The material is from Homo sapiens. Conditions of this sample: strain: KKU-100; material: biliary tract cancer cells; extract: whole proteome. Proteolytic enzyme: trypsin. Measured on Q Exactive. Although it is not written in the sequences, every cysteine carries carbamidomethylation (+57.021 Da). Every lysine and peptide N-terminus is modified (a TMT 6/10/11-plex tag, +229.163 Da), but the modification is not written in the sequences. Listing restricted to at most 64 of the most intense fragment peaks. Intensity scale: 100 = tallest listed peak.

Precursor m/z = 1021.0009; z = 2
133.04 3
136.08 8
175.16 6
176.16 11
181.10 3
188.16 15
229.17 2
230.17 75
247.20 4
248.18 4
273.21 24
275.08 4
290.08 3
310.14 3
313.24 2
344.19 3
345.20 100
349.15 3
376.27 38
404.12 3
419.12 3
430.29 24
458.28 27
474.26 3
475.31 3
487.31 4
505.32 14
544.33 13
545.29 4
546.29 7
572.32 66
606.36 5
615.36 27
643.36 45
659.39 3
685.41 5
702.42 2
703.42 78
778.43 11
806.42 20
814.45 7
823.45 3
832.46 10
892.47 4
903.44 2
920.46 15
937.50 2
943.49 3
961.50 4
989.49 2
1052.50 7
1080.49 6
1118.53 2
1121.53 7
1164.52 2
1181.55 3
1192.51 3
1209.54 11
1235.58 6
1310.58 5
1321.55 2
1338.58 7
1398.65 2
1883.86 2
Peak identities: 133.04 [immonium C(cam)] | 136.08 [immonium Y] | 230.17 [whole tag] | 275.08 [internal NC] | 290.08 [internal CE] | 345.20 [b1] | 349.15 [internal NAY] | 376.27 [y1] | 404.12 [internal NCE] | 419.12 [internal CEE] | 430.29 [a2] | 458.28 [b2] | 487.31 [y2-H2O] | 505.32 [y2] | 544.33 [a3] | 572.32 [b3] | 606.36 [y3] | 615.36 [a4] | 643.36 [b4] | 685.41 [y4-H2O] | 703.42 [y4] | 778.43 [a5] | 806.42 [b5] | 814.45 [y5-H2O] | 832.46 [y5] | 892.47 [a6] | 903.44 [b6-NH3] | 920.46 [b6] | 943.49 [y6-H2O] | 961.50 [y6] | 1052.50 [a7] | 1080.49 [b7] | 1121.53 [y7] | 1181.55 [a8] | 1192.51 [b8-NH3] | 1209.54 [b8] | 1235.58 [y8] | 1310.58 [a9] | 1321.55 [b9-NH3] | 1338.58 [b9] | 1398.65 [y9]
Candidate peptides:
1. DINAYNCEEPTEK - secure
Modifications: only the fixed ones; Chemical formula: C81[13C]8H139N19[15N]2O31S; Theoretical neutral mass: 2039.9876 Da; Mass error: -0.2 ppm; Species: Homo sapiens; Observed mass: 2039.987 Da